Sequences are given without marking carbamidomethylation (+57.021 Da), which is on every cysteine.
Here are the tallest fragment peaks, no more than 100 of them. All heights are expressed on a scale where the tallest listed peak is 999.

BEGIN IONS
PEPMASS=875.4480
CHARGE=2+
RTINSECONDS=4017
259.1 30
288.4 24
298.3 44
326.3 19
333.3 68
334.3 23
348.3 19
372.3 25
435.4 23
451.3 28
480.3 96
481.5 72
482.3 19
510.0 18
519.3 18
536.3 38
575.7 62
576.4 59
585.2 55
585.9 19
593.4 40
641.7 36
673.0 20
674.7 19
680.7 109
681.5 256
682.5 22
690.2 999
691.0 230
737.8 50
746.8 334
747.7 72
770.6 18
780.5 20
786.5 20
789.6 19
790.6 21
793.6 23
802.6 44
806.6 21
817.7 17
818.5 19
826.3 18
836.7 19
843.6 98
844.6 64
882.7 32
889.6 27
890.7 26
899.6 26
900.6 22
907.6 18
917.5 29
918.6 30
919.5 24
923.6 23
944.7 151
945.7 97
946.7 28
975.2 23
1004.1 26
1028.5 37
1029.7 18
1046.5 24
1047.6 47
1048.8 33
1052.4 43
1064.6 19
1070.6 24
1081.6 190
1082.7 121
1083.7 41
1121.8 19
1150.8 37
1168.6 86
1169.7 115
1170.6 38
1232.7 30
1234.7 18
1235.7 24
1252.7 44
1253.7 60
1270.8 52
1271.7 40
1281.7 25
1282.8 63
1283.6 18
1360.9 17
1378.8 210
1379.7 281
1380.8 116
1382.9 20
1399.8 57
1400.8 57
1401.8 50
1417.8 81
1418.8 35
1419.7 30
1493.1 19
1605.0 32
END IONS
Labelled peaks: 333.3 -> y(2) +WK; 480.3 -> y(3) +F; 593.4 -> y(4) +I; 843.6 -> y(6) +YS; 944.7 -> y(7) +T; 1081.6 -> y(8) +H; 1168.6 -> y(9) +S; 1281.7 -> y(10) +L; 1378.8 -> y(11) +P; 690.2 -> y(11) 2+; 746.8 -> y(12) 2+ +I; 259.1 -> b(2) +EE; 372.3 -> b(3) +I; 806.6 -> b(7); 907.6 -> b(8) +T; 1070.6 -> b(9) +Y; 1270.8 -> b(11) +SI; 1417.8 -> b(12) +F; 576.4 -> y(4)-NH3; 451.3 -> b(4)-H2O; 889.6 -> b(8)-H2O; 1252.7 -> b(11)-H2O; 1399.8 -> b(12)-H2O; 844.6 -> y(6) isotope; 945.7 -> y(7) isotope; 1082.7 -> y(8) isotope; 1271.7 -> b(11) isotope; 1418.8 -> b(12) isotope
Sequences that fit:
  EEIPLSHTYSIFWK (confidence 0.99)
Mods: none
Molecular formula: C84H120N18O23
Theoretical neutral mass: 1748.8774 Da
From protein: Uncharacterized protein (A0A8D0IXJ1)
Protein positions: 127-140
Protein's organism: Sus scrofa
Order not fixed by the main ion series: W13-K14

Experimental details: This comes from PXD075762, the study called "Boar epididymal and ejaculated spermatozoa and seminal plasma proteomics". This sample is of Sus scrofa domesticus origin. Peptides were produced with trypsin as the protease. MS2 spectra: CID, acquired on LTQ Orbitrap Velos. Fragment tolerance: 0.5 m/z.